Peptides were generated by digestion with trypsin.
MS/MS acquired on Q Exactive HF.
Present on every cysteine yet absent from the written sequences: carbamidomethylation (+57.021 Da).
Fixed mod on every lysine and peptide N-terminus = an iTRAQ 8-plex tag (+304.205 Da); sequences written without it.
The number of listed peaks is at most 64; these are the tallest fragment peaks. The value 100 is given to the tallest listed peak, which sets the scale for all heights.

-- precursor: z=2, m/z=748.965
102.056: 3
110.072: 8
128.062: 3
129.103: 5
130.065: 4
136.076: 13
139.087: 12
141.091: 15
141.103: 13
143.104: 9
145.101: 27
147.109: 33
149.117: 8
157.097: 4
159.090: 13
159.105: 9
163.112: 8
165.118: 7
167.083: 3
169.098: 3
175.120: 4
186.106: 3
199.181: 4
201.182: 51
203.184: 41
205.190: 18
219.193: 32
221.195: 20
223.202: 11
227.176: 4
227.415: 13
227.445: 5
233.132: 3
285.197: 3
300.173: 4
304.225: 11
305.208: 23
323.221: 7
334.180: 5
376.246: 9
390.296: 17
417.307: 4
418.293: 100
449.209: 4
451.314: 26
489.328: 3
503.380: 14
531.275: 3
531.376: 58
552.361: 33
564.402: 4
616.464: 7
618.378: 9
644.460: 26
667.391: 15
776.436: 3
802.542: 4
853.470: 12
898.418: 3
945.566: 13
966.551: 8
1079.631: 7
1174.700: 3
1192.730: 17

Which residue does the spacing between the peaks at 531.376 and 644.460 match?
The gap is 113.084, which matches leucine or isoleucine (L/I), residue mass 113.084.

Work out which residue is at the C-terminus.
Lysine (K)

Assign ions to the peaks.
{"y1": 451.314, "y2": 552.361, "y3": 667.391, "y4": 853.470, "y5": 966.551, "y6": 1079.631, "b1": 418.293, "b2": 531.376, "b3": 644.460, "b5": 945.566, "a1": 390.296, "a2": 503.380, "a3": 616.464, "W immonium": 159.090, "whole tag": 305.208}

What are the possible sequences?
LLLWDTK, probability 99%

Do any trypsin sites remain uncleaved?
No, none.